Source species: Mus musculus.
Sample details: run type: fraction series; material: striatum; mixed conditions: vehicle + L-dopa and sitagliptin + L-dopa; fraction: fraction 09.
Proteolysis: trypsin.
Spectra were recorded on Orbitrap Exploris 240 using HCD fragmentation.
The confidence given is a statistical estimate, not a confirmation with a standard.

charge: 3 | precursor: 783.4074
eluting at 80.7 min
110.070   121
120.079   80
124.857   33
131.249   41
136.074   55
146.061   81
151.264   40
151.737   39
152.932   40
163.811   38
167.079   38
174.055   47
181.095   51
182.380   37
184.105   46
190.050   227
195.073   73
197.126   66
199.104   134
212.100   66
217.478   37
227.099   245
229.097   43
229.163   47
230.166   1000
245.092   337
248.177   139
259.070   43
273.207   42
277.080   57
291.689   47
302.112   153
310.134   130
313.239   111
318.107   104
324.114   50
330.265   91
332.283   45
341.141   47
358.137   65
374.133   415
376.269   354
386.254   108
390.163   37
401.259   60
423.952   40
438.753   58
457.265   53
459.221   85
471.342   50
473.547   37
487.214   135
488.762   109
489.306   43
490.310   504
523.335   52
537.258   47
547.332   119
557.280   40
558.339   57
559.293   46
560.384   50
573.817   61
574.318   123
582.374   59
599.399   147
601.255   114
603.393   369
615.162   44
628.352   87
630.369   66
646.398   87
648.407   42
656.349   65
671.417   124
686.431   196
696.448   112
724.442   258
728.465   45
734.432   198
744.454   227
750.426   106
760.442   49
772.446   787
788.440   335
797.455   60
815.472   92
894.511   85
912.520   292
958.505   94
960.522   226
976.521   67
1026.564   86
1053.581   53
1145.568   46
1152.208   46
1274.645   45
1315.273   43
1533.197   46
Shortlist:
- (+42.01)-MQLK(+229.16)PM(+15.99)EINPEM(+15.99)LNK(+229.16)	0.85
- (+42.01)-M(+15.99)QLK(+229.16)PMEINPEM(+15.99)LNK(+229.16)	0.10
The peaks do not settle the modification site.
Chemical formula: C96[13C]8H176N22[15N]2O30S3
Calculated mass: 2347.2355 Da
Explained intensity: 48%
Backbone bonds with an ion: 9 of 14
From protein: Ubiquitin carboxyl-terminal hydrolase isozyme L1 (Uchl1, Q9R0P9)
Organism: Mus musculus
Measured neutral mass: 2347.200 Da
Ion assignments, taking the likeliest candidate:
146.061 → a1
174.055 → b1
230.166 → cleaved tag
302.112 → b2
341.141 → internal NPE
374.133 → internal PM(+15.99)E
376.269 → y1
390.163 → internal M(+15.99)EI
487.214 → internal PM(+15.99)EI
488.762 → y6^2
490.310 → y2
599.399 → internal QLK(+229.16)
601.255 → internal PM(+15.99)EIN
603.393 → y3
686.431 → y4-64
696.448 → internal QLK(+229.16)P
744.454 → a4
750.426 → y4
772.446 → b4
815.472 → y5-64
912.520 → y6-64
958.505 → y6-18
976.521 → y6
1026.564 → y7-64
1145.568 → b7